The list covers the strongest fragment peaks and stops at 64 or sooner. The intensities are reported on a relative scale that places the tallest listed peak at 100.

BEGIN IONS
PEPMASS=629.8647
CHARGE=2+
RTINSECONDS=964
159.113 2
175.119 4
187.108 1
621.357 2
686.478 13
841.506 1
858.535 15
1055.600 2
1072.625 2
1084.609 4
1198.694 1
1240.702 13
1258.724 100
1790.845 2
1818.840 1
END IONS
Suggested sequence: SVVDGDKRVKR
Assignment confidence: 90%
PTMs: none
Formula: C52H95N19O17
Matched intensity: 89%
Bond coverage: 4 of 10
From protein: Signal peptide, CUB and EGF-like domain-containing protein 2 (SCUBE2, Q9NQ36)
Measured neutral mass: 1257.715 Da
Ions assigned:
159.113 → a2+
175.119 → y1+
187.108 → b2+
621.357 → prec-NH3++
686.478 → y5+
841.506 → y7-NH3+
858.535 → y7+
1055.600 → y9-NH3+
1072.625 → y9+
1084.609 → b10+
1258.724 → prec+

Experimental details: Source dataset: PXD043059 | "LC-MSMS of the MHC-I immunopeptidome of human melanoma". The material is from Homo sapiens. Experimental condition: extract: MHC class I immunoprecipitated peptides. Measurement was carried out with no protease digestion. Instrument: orbitrap.